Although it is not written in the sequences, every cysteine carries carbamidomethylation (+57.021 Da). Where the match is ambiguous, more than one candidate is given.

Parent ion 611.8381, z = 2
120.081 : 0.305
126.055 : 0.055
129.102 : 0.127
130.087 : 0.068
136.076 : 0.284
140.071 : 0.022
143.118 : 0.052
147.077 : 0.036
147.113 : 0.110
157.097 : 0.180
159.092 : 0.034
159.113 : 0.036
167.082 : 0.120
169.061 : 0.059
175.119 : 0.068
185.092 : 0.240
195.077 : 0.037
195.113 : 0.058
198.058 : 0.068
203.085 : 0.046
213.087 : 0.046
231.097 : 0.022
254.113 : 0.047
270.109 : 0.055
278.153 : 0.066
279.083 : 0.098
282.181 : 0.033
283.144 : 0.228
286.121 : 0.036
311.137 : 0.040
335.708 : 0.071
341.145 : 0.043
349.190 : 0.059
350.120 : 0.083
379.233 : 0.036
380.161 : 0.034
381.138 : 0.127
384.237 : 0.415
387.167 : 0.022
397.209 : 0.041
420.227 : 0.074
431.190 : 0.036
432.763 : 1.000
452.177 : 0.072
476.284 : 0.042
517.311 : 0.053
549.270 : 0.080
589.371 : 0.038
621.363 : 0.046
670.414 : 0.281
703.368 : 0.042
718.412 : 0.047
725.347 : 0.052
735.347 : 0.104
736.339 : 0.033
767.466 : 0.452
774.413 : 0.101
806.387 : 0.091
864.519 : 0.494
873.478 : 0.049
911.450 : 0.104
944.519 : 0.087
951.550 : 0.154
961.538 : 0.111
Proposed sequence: SSPSPPPALLEK (prob. 85%)
Mods: none; Backbone bonds with an ion: 5 of 11; Protein: Beta-Ala-His dipeptidase (CNDP1, Q96KN2); Position in protein: 26-37; Species: Homo sapiens; Measured neutral mass: 1221.662 Da; Order taken from the database: S1-P3, P7-E11
Assigned peaks:
432.763 → y_8++
864.519 → y_8+
767.466 → y_7+
384.237 → y_7++
670.414 → y_6+
185.092 → SP internal
157.097 → SP-CO internal
951.550 → y_9+
129.102 → y_1-H2O+
167.082 → SP-H2O internal
147.113 → y_1+
335.708 → y_6++
130.087 → y_1-NH3+
195.113 → PP internal
254.113 → b_3-H2O+
621.363 → PPALLE internal
341.145 → b_4-H2O+
476.284 → y_9++
589.371 → PPPALL internal
147.077 → a_2+
379.233 → PPAL internal
282.181 → PAL internal

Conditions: The analysed material came from Homo sapiens. MS/MS fragmentation: HCD.